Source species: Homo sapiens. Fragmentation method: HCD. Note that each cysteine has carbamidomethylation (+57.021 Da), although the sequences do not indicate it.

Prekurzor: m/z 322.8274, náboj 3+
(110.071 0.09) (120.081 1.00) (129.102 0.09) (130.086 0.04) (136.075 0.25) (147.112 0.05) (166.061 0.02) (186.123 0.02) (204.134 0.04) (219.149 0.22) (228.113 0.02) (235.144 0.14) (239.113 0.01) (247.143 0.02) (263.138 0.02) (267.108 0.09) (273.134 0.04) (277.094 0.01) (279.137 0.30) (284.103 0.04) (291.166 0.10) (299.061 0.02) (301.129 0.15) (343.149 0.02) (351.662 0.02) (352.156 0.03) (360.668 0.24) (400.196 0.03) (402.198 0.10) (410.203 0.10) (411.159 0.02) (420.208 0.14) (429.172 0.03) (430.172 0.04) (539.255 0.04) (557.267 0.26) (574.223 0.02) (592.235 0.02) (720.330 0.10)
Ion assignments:
147.112 y1 +K
204.134 y2 +G
291.166 y3 +S
420.208 y4 +E
557.267 y5 +H
279.137 y5++
720.330 y6 +Y
360.668 y6++
247.143 b2 +FV
410.203 b3 +Y
129.102 y1-H2O
130.086 y1-NH3
186.123 y2-H2O
402.198 y4-H2O
539.255 y5-H2O
351.662 y6-H2O++
352.156 y6-NH3++
219.149 a2
235.144 int(VY-CO)
239.113 int(HE-CO)
263.138 int(VY)
267.108 int(HE)
273.134 int(YH-CO)
301.129 int(YH)
400.196 int(VYH)
411.159 int(HESG)
430.172 int(YHE)
110.071 imm. H
120.081 imm. F
136.075 imm. Y
Interpretation: FVYHESGK
Reliability: 0.99
Modifications: none; Elemental formula: C45H63N11O13; Theoretical neutral mass: 965.4607 Da; Precursor error: -0.3 ppm; Explained intensity: 95%; Backbone bonds with an ion: 6 of 7; Source protein: Arf-GAP with dual PH domain-containing protein 2 (ADAP2, Q9NPF8); Residues: 212-219; Organism: Homo sapiens; Stretches of unproven order: F1-V2